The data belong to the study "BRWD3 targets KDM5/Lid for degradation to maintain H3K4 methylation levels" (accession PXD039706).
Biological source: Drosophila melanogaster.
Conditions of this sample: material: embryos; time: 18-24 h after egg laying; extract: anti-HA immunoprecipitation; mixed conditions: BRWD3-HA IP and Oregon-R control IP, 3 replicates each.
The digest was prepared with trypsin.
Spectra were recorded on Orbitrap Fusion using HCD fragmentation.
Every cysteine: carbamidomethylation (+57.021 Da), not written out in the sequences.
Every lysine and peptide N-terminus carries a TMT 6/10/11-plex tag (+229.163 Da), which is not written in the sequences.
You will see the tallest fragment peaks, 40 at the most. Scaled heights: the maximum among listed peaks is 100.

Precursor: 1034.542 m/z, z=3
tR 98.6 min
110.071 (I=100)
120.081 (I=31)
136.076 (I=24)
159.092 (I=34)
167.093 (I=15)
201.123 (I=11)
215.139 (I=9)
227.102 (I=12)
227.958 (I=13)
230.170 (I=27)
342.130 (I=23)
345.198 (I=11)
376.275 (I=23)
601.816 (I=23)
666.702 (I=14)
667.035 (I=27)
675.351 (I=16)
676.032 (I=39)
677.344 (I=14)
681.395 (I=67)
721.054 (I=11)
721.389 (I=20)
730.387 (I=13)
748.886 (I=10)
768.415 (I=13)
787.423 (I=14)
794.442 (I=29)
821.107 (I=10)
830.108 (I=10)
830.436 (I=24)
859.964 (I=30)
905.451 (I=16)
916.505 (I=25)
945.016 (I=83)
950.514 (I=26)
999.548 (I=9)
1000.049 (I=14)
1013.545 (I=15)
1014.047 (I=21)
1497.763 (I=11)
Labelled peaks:
- 345.20: b1 +D
- 677.34: b4 +FGQ
- 905.45: b6 +VE
- 681.40: b8++ +VK
- 794.44: b10++ +PE
- 859.96: b11++ +M
- 916.51: b12++ +I
- 945.02: b13++ +G
- 1013.55: b14++ +H
- 215.14: int LT
- 227.10: int PE
- 110.07: imm. H
- 120.08: imm. F
- 136.08: imm. Y
- 230.17: whole tag
- 1014.05: b14++ isotope
Sequence: DFGQVEVKPEMIGHYLGEFALTY, 90%
Modified residues: only the fixed ones | Elemental formula: C139[13C]8H219N29[15N]2O40S | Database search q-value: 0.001 | Source protein: 40S ribosomal protein S15 (RpS15, Q7JZW2) | Taxon: Drosophila melanogaster | Order taken from the database: F2-Q4, V5-E6, V7-K8, P9-E10, Y15-Y23